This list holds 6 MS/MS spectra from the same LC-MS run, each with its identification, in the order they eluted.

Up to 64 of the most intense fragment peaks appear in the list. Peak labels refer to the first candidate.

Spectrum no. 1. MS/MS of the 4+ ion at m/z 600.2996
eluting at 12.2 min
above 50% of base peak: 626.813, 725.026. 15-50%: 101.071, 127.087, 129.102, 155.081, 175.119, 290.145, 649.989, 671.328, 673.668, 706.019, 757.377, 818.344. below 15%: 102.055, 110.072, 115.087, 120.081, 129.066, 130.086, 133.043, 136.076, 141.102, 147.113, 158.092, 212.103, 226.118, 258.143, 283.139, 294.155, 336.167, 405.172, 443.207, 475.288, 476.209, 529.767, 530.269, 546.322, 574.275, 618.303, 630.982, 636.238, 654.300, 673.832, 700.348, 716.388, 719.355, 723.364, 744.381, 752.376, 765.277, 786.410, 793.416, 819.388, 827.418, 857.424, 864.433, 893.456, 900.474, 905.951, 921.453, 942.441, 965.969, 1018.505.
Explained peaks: 175.119 [y1]; 574.275 [y6]; 671.328 [y7]; 336.167 [y7²⁺]; 827.418 [y9]; 942.441 [y10]; 626.813 [y13²⁺]; 819.388 [y18²⁺]; 630.982 [y20³⁺]; 649.989 [y21³⁺]; 673.668 [y22³⁺]; 706.019 [y23³⁺]; 725.026 [y24³⁺]; 757.377 [y25³⁺]; 129.066 [b2]; 226.118 [b3]; 283.139 [b4]; 864.433 [b20²⁺]; 1018.505 [b24²⁺]; 158.092 [y1-NH3]; 443.207 [y4-NH3]; 654.300 [y7-NH3]; 618.303 [y13-NH3²⁺]; 965.969 [y21-NH3²⁺]; 744.381 [b9-NH3]; 101.071 [a2]; 127.087 [internal-PG-CO]; 155.081 [internal-PG]; 212.103 [internal-PGG]; 102.055 [E immonium]
Best hit: GAPGPAGPRGAAGEPGRDGVPGGPGMR (confidence 99%)

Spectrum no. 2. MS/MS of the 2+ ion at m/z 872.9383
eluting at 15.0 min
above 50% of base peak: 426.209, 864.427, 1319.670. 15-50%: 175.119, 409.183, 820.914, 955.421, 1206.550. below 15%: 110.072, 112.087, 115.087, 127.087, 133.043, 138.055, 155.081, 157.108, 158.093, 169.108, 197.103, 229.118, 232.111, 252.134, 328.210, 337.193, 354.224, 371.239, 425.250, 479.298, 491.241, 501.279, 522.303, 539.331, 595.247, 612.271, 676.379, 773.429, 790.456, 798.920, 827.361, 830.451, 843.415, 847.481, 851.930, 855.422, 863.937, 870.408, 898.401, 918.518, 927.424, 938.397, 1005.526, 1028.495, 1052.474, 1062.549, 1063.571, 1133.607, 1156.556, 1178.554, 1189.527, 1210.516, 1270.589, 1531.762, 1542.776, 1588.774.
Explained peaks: 175.119 [y1]; 539.331 [y5]; 790.456 [y8]; 847.481 [y9]; 918.518 [y10]; 1133.607 [y13]; 1319.670 [y15]; 1531.762 [y17]; 1588.774 [y18]; 426.209 [b4]; 612.271 [b6]; 827.361 [b9]; 898.401 [b10]; 955.421 [b11]; 1052.474 [b12]; 1206.550 [b14]; 157.108 [y1-H2O]; 158.093 [y1-NH3]; 425.250 [y4-NH3]; 522.303 [y5-NH3]; 676.379 [y7-NH3]; 773.429 [y8-NH3]; 830.451 [y9-NH3]; 197.103 [b2-NH3]; 409.183 [b4-NH3]; 595.247 [b6-NH3]; 938.397 [b11-NH3]; 1189.527 [b14-NH3]; 870.408 [a10]; 927.424 [a11]; 1178.554 [a14]; 863.937 [prec-H2O²⁺]; 864.427 [prec-NH3²⁺]; 127.087 [internal-GP-CO]; 155.081 [internal-GP]; 252.134 [internal-GPP]; 112.087 [R-NH3 immonium]
Best hit: RGPN[Deamidated]GEAGSAGPPGPPGLR (confidence 99%)

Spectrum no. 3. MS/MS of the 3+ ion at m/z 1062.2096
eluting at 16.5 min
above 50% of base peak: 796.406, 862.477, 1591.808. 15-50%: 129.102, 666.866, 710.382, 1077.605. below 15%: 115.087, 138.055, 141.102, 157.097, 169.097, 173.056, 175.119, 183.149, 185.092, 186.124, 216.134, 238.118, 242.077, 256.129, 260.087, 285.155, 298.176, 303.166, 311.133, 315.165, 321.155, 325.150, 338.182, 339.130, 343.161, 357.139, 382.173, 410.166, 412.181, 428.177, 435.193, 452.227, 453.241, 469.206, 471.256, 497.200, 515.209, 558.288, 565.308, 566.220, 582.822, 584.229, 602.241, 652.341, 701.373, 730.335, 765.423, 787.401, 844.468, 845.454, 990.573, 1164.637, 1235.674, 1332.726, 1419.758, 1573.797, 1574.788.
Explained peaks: 175.119 [y1]; 338.182 [y2]; 452.227 [y3]; 565.308 [y4]; 652.341 [y5]; 765.423 [y6]; 862.477 [y7]; 990.573 [y8]; 1077.605 [y9]; 1164.637 [y10]; 582.822 [y10²⁺]; 1235.674 [y11]; 1332.726 [y12]; 666.866 [y12²⁺]; 1419.758 [y13]; 710.382 [y13²⁺]; 1591.808 [y15]; 796.406 [y15²⁺]; 321.155 [y2-NH3]; 844.468 [y7-H2O]; 845.454 [y7-NH3]; 701.373 [y13-H2O²⁺]; 1573.797 [y15-H2O]; 1574.788 [y15-NH3]; 787.401 [y15-H2O²⁺]; 129.102 [internal-GV-CO]; 141.102 [internal-PA-CO]; 157.097 [internal-GV]; 169.097 [internal-PA]; 173.056 [internal-GD]; 185.092 [internal-SP]; 216.134 [internal-SK]; 238.118 [internal-SPA-H2O]; 242.077 [internal-GDS-H2O]; 256.129 [internal-SPA]; 260.087 [internal-GDS]; 285.155 [internal-SSK-H2O]; 298.176 [internal-PIS]; 303.166 [internal-SSK]; 315.165 [internal-SIN]; 343.161 [internal-SPAS]; 357.139 [internal-GDSP]; 471.256 [internal-PASSK]
Best hit: PGVDYTITVYAVTGRGDSPASSKPISINYR (confidence 90%)

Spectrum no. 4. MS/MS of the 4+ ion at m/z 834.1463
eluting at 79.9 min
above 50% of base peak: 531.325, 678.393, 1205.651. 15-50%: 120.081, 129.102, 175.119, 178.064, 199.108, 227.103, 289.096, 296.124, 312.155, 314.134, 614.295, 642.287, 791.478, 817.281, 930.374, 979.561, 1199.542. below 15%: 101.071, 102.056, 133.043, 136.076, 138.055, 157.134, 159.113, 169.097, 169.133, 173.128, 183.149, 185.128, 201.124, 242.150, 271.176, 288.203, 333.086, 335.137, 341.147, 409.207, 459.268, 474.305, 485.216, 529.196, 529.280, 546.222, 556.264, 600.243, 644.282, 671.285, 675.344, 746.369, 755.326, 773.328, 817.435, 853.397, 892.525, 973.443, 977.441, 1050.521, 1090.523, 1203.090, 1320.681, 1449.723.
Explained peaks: 175.119 [y1]; 288.203 [y2]; 474.305 [y4]; 531.325 [y5]; 678.393 [y6]; 791.478 [y7]; 892.525 [y8]; 979.561 [y9]; 1205.651 [y11]; 1320.681 [y12]; 1449.723 [y13]; 289.096 [b2]; 485.216 [b4]; 600.243 [b5]; 930.374 [b8]; 271.176 [y2-NH3]; 133.043 [a1]; 173.128 [internal-SI-CO]; 199.108 [internal-PE-CO]; 201.124 [internal-SI]; 227.103 [internal-PE]; 296.124 [internal-PES-H2O]; 312.155 [internal-PVD]; 314.134 [internal-PES]; 333.086 [internal-DC[Carbamidomethyl]G]; 556.264 [internal-PESIE]; 642.287 [internal-PVDC[Carbamidomethyl]GI]; 671.285 [internal-PESIEN[Deamidated]]; 101.071 [Q immonium]; 102.056 [E immonium]; 120.081 [F immonium]
Best hit: C[Carbamidomethyl]QPVDC[Carbamidomethyl]GIPESIEN[Deamidated]GKVEDPESTLFGSVIR (confidence 98%)

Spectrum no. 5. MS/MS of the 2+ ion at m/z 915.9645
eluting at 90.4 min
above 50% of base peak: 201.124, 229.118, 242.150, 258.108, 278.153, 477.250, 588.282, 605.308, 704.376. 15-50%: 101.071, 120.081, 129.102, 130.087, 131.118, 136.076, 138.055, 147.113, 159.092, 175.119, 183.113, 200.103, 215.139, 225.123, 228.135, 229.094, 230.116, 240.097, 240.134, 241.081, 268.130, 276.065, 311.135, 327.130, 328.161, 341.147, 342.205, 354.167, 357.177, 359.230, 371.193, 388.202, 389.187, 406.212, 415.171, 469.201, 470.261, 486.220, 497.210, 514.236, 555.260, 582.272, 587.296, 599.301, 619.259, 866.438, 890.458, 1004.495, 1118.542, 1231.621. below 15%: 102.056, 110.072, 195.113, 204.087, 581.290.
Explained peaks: 147.113 [y1]; 278.153 [y2]; 406.212 [y3]; 477.250 [y4]; 605.308 [y5]; 704.376 [y6]; 890.458 [y7]; 1004.495 [y8]; 1118.542 [y9]; 1231.621 [y10]; 229.118 [b2]; 342.205 [b3]; 470.261 [b4]; 599.301 [b5]; 129.102 [y1-H2O]; 130.087 [y1-NH3]; 388.202 [y3-H2O]; 389.187 [y3-NH3]; 588.282 [y5-NH3]; 581.290 [b5-H2O]; 582.272 [b5-NH3]; 201.124 [a2]; 200.103 [internal-QA]; 228.135 [internal-IN]; 229.094 [internal-NN]; 230.116 [internal-QE-CO]; 240.097 [internal-QE-H2O]; 242.150 [internal-LQ]; 258.108 [internal-QE]; 328.161 [internal-QAQ]; 357.177 [internal-DLQ]; 371.193 [internal-LQE]; 415.171 [internal-NNW]; 486.220 [internal-DLQE]; 101.071 [Q immonium]; 102.056 [E immonium]; 159.092 [W immonium]
Best hit: LDLQEINNWVQAQMK picked at isotope +1 (confidence 90%)

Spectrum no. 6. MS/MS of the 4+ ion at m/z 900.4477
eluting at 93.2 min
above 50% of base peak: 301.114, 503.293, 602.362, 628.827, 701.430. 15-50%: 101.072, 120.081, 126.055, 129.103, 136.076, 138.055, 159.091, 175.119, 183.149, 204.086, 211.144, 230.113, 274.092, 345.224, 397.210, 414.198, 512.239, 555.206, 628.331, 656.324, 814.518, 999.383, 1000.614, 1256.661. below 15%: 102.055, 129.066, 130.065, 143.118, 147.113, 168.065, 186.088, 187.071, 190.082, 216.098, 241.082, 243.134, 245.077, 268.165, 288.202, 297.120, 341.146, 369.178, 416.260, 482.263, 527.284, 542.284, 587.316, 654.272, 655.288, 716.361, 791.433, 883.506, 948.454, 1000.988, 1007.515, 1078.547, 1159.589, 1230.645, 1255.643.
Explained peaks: 175.119 [y1]; 288.202 [y2]; 416.260 [y3]; 503.293 [y4]; 602.362 [y5]; 701.430 [y6]; 814.518 [y7]; 1230.645 [y10]; 301.114 [b3]; 414.198 [b4]; 527.284 [b5]; 656.324 [b6]; 628.331 [a6]; 268.165 [internal-PLG]; 397.210 [internal-PLGE]; 101.072 [Q immonium]; 102.055 [E immonium]; 159.091 [W immonium]
Best hit: DGQILELADSTQTQVPLGEDEQDDWIVVSQLR picked at isotope +1 (confidence 90%)

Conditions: organism=Homo sapiens. Digestion protease: trypsin. The fragments were produced by HCD.